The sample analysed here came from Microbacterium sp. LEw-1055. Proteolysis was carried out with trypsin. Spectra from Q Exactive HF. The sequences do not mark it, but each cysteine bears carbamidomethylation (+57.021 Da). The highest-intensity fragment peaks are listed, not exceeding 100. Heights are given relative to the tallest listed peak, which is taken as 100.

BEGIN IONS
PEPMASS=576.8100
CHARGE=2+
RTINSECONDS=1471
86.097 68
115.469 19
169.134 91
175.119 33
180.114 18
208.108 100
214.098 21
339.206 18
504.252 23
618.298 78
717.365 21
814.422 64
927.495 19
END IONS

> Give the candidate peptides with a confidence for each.
QPLPVNGSANR
Confidence in the match: very strong, 99%

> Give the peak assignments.
Imm-L/I = 86.10 | y1 = 175.12 | b2-H2O = 208.11 | b3 = 339.21 | y5 = 504.25 | y6 = 618.30 | y7 = 717.37 | y8 = 814.42 | y9 = 927.50

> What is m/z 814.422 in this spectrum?
The ion y8 accounts for m/z 814.422: the last 8 residues (PVNGSANR), charge 1+.

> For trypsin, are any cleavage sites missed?
No missed cleavages.

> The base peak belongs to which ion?
That peak, m/z 208.108, is b2-H2O: the first 2 residues (QP), charge 1+ after loss of water.